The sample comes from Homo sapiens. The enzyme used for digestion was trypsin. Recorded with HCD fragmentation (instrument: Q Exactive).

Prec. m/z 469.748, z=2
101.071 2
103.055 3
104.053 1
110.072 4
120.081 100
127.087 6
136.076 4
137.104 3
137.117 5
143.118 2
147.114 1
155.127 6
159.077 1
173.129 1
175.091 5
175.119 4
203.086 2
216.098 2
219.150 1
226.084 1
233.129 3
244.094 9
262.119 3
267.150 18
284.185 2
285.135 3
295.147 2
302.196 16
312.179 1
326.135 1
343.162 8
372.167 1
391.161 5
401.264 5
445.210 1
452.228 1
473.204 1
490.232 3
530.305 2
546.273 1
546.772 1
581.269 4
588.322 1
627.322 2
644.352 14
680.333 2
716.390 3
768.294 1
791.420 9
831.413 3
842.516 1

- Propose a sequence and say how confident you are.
  1. FFNEVFK[Label:13C(6)15N(2)] | high, 99%

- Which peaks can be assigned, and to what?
  y1 = 155.127 | y2 = 302.196 | y3 = 401.264 | y4 = 530.305 | y5 = 644.352 | y6 = 791.420 | b2 = 295.147 | y1-18 = 137.117 | y2-18 = 284.185 | y5-17 = 627.322 | a2 = 267.150 | int(NE-28) = 216.098 | int(NE-18) = 226.084 | int(NE) = 244.094 | int(FN) = 262.119 | int(NEV) = 343.162 | int(FNE) = 391.161 | int(FNEV) = 490.232 | imm(F) = 120.081

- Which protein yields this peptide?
  Carnitine O-palmitoyltransferase 2, mitochondrial (CPT2, P23786), residues 383 to 389.

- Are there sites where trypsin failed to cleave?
  None were missed.

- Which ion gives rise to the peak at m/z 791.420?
  The signal at m/z 791.420 is annotated y6: the last 6 residues (FNEVFK), charge 1+.

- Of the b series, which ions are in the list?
  b2.